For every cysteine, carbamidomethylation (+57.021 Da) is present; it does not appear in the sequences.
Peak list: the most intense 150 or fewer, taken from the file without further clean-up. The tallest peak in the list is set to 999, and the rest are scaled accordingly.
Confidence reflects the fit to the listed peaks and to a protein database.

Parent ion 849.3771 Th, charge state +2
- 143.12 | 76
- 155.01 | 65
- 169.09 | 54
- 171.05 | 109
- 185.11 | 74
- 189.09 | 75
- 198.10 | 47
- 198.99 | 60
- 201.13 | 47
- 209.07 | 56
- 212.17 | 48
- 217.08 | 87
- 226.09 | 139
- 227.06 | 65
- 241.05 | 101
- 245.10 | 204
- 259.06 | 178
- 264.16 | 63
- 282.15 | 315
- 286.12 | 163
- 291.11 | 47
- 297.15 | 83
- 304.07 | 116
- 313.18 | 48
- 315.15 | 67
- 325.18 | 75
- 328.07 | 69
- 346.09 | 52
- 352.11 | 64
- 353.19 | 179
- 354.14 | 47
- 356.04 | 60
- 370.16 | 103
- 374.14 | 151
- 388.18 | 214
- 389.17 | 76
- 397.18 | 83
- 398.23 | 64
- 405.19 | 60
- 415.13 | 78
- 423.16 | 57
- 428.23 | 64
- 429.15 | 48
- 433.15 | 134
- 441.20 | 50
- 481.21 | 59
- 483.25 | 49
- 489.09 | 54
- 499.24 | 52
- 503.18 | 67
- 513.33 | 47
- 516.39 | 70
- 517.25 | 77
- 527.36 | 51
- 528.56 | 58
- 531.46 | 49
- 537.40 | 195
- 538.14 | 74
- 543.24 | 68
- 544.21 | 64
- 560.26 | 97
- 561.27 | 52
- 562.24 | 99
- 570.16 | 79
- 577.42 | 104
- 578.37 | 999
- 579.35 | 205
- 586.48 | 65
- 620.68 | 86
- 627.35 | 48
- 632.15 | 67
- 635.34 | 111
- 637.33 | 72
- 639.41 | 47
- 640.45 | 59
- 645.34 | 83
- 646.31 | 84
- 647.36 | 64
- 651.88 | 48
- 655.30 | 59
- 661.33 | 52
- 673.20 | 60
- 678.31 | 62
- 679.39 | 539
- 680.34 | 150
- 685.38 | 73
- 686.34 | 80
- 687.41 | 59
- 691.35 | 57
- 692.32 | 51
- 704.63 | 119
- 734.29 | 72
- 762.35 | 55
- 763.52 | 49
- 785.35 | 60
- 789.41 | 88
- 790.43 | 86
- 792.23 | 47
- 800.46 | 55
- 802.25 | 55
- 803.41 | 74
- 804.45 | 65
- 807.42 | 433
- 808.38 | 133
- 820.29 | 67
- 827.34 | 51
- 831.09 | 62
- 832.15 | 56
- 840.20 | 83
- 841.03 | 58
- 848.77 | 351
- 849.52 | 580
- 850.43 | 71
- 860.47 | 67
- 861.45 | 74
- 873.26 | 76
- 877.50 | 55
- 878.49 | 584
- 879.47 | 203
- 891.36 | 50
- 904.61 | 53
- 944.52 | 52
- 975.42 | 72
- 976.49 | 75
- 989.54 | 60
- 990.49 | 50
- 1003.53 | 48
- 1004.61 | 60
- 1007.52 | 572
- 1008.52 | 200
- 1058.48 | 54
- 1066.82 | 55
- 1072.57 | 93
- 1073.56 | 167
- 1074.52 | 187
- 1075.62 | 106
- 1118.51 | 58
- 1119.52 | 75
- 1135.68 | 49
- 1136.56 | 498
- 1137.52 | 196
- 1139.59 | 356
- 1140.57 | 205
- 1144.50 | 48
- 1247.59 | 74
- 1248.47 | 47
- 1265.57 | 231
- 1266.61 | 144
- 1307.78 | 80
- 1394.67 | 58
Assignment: STDEEEEAQTPQAPR[Label:13C(6)15N(4)], 99%
Modified residues: a heavy SILAC label on R15; Molecular formula: C61[13C]6H106N16[15N]4O31; Calculated monoisotopic mass: 1696.7416 Da; Mass error: -1.1 ppm; Matched intensity: 46%; From protein: REST corepressor 3 (RCOR3, Q9P2K3); Position in protein: 375-389; Organism: Homo sapiens; Neutral mass: 1696.740 Da
Identified fragments: 185.11 is y1; 282.15 is y2; 353.19 is y3; 481.21 is y4; 578.37 is y5; 679.39 is y6; 807.42 is y7; 878.49 is y8; 1007.52 is y9; 1136.56 is y10; 1265.57 is y11; 1394.67 is y12; 189.09 is b2; 304.07 is b3; 433.15 is b4; 562.24 is b5; 691.35 is b6; 820.29 is b7; 891.36 is b8; 264.16 is y2-H2O; 661.33 is y6-H2O; 789.41 is y7-H2O; 860.47 is y8-H2O; 861.45 is y8-NH3; 989.54 is y9-H2O; 1118.51 is y10-H2O; 1119.52 is y10-NH3; 1247.59 is y11-H2O; 171.05 is b2-H2O; 286.12 is b3-H2O; 415.13 is b4-H2O; 673.20 is b6-H2O; 802.25 is b7-H2O; 873.26 is b8-H2O; 405.19 is a4; 840.20 is precursor-H2O^2; 354.14 is y3 M+1; 579.35 is y5 M+1; 680.34 is y6 M+1; 808.38 is y7 M+1; 879.47 is y8 M+1; 1008.52 is y9 M+1; 1137.52 is y10 M+1; 1248.47 is y11-H2O M+1; 1266.61 is y11 M+1

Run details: Organism of origin: Homo sapiens. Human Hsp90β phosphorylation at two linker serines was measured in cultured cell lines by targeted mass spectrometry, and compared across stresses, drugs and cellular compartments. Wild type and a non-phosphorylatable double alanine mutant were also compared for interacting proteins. Note that the instrument was Orbitrap Fusion. Fragment m/z values are accurate only to about 0.5.